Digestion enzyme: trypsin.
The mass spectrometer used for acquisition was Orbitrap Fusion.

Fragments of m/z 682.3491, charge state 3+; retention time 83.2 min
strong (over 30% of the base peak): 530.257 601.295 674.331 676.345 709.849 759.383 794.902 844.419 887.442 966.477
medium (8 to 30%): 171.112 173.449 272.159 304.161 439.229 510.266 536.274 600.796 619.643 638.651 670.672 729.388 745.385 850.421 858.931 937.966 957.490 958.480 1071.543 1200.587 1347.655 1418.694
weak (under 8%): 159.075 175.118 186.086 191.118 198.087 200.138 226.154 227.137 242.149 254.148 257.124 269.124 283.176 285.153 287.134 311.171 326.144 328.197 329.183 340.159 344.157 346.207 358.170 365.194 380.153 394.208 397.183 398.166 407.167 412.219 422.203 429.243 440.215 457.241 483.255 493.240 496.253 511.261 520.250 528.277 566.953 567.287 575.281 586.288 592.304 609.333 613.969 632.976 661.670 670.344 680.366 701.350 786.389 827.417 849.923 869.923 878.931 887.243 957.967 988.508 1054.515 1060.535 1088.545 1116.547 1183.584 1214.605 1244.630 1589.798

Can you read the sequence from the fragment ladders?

Given a precursor m/z of 682.3491 and a charge of 3+, the neutral mass equals 2044.025 Da.

y ladder (C-terminus first), start = water + proton (19.018):
y1 175.118: +156.100 = R
y2 304.161: +129.043 = E
y4 530.257: +226.096 = a gap consistent with E + P
y5 601.295: +71.038 = A
y6 729.388: +128.093 = K
y7 844.419: +115.031 = D
y9 1071.543: +227.124 = a gap consistent with A + R, or L/I + N, or Q + V
y10 1200.587: +129.044 = E
y11 1347.655: +147.068 = F
y12 1418.694: +71.039 = A
Gap from the last y ion to MH+: 626.34 = a stretch of undetermined residues

The b series is read from the N-terminus and starts from a proton (1.007):
b2 171.112: +170.105 = a gap consistent with A + V, or G + L/I
b3 272.159: +101.047 = T
b4 329.183: +57.024 = G
b5 457.241: +128.058 = Q
b6 528.277: +71.036 = A
b? 1088.545: +560.268 = a stretch of undetermined residues

Joining the ladders at b 528.277 and y 1418.694: 99.07 = V
Joining the ladders at b 1088.545 and y 1071.543: 114.05 = N
Joining the ladders at b 1088.545 and y 844.419: 113.08 = L/I

The steps fix [170.105 Da]TGQAVAFENLDKA[226.096 Da]ER, where a mass stands for residues that they leave open. L stands for leucine or isoleucine, which have the same mass.

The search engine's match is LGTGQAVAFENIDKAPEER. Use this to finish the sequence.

LG weighs 170.106, for the gap of 170.105.
PE weighs 226.095, for the gap of 226.096.
Whole peptide: calculated 2044.023 Da, measured 2044.025.

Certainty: almost certain
Fragment assignments: 159.075 internal GT, 171.112 b2, 175.118 y1, 186.086 internal GQ, 200.138 internal KA, 242.149 internal AVA, 254.148 b3-H2O, 257.124 internal GQA, 272.159 b3, 287.134 y2-NH3, 304.161 y2, 311.171 b4-H2O, 329.183 b4, 344.157 internal GTGQ, 358.170 internal TGQA, 365.194 y6²⁺, 412.219 internal DKAP, 429.243 a5, 439.229 b5-H2O, 440.215 b5-NH3, 457.241 b5, 510.266 b6-H2O, 528.277 b6, 530.257 y4, 536.274 y9²⁺, 600.796 y10²⁺, 601.295 y5, 609.333 b7-H2O, 674.331 y11²⁺, 676.345 prec-H2O³⁺, 680.366 b8-H2O, 709.849 y12²⁺, 729.388 y6, 759.383 y13²⁺, 786.389 y14-NH3²⁺, 794.902 y14²⁺, 844.419 y7, 849.923 y15-H2O²⁺, 850.421 y15-NH3²⁺, 858.931 y15²⁺, 878.931 y16-NH3²⁺, 887.442 y16²⁺, 937.966 y17²⁺, 957.967 y18-NH3²⁺, 966.477 y18²⁺, 1054.515 y9-NH3, 1071.543 y9, 1088.545 b11, 1200.587 y10, 1347.655 y11, 1418.694 y12